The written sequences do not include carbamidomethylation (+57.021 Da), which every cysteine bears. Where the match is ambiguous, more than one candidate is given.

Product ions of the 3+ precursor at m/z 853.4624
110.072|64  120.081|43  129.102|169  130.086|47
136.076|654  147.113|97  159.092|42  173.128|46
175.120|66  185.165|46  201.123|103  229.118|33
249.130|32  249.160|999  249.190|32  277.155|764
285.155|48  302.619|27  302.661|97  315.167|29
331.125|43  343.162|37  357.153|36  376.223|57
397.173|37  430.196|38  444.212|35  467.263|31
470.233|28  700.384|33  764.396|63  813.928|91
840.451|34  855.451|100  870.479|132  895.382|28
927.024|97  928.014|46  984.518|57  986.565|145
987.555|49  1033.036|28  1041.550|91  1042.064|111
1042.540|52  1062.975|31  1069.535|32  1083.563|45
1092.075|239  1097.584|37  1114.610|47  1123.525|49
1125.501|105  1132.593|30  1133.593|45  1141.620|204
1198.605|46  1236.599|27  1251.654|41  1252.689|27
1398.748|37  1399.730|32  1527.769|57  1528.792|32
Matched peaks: y1 +K 147.113, y8 986.565, y9 +Q 1114.610, y11 +FH 1398.748, y12 +E 1527.769, y12(2+) 764.396, y13(2+) +V 813.928, y14(2+) +L 870.479, y15(2+) +L 927.024, y16(2+) +D 984.518, y17(2+) +N 1041.550, y19(2+) +VT 1141.620, b2 +YL 277.155, b3 +V 376.223, b18(2+) 1092.075, y1-18 129.102, y1-17 130.086, y9-17 1097.584, y17-17(2+) 1033.036, y19-18(2+) 1132.593, b18-17(2+) 1083.563, b19-18(2+) 1133.593, a2 249.160, internal VT-28 173.128, internal VT 201.123, internal DL 229.118, internal VTN 315.167, internal TND 331.125, internal NDL 343.162, internal VTND 430.196, internal TNDL 444.212, imm H 110.072, imm F 120.081, imm Y 136.076
Candidates:
* YLVTNDLLVEFHQPVREETKK | near certain, 99%
PTMs: none | Theoretical neutral mass: 2557.3540 Da | Error: +4.4 ppm | Share of listed intensity explained: 77% | Bond coverage: 13 of 20 | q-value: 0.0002 | Organism: Brachypodium distachyon | Precursor neutral mass: 2557.365 Da | Stretches of unproven order: Y1-L2, F11-H12, P14-E18, T19-K20

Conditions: Derived from Brachypodium distachyon. Sample details: material: leaf; health: healthy; extract: co-immunoprecipitation eluate, in-gel trypsin digest. Peptides were produced with trypsin as the protease. Data were collected with HCD fragmentation on Q Exactive HF.